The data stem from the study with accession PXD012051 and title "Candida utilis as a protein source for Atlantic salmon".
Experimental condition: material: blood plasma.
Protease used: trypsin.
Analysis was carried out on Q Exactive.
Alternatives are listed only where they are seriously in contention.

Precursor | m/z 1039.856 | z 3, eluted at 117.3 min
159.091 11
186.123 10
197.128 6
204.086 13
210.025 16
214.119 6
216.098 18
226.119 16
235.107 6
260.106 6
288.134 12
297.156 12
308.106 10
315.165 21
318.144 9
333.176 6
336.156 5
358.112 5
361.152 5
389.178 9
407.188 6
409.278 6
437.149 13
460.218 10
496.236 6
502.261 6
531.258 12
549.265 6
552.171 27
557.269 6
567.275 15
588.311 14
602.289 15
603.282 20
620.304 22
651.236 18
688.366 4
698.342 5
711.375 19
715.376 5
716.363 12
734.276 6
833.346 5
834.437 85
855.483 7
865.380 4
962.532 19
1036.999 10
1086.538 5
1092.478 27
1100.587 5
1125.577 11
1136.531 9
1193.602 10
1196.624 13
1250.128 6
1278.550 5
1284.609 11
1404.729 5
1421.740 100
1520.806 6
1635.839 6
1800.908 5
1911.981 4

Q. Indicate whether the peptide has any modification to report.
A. Yes. To report: carbamidomethylation on C11.

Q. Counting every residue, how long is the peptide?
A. Residues: 28.

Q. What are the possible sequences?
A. ASFTNVIITVC(+57.02)FEDVPQAYKPGIAYEGK
Estimated probability: 99%

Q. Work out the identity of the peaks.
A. y2-H2O = 186.123, int. VP = 197.128, int. NV = 214.119, int. TN = 216.098, int. PQ = 226.119, int. SF = 235.107, int. VC(+57.02) = 260.106, b3-H2O = 288.134, int. PQA = 297.156, int. C(+57.02)F = 308.106, y3-H2O = 315.165, int. SFT-H2O = 318.144, y3 = 333.176, int. SFT = 336.156, int. TVC(+57.02) = 361.152, b4-H2O = 389.178, b4 = 407.188, int. C(+57.02)FE = 437.149, int. PQAY = 460.218, y4 = 496.236, int. PGIAY = 502.261, y5-H2O = 549.265, int. C(+57.02)FED = 552.171, y5 = 567.275, int. PQAYK = 588.311, b6-H2O = 602.289, b6-NH3 = 603.282, b6 = 620.304, y13++ = 711.375, b7-H2O = 715.376, b7-NH3 = 716.363, y8 = 834.437, y9 = 962.532, y10 = 1125.577, y20++ = 1136.531, y11 = 1196.624, y13-NH3 = 1404.729, y13 = 1421.740, y14 = 1520.806, y15 = 1635.839, y17 = 1911.981

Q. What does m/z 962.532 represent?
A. For m/z 962.532, the assignment is y9: the last 9 residues (KPGIAYEGK), charge 1+.

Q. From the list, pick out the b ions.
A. b4 and b6.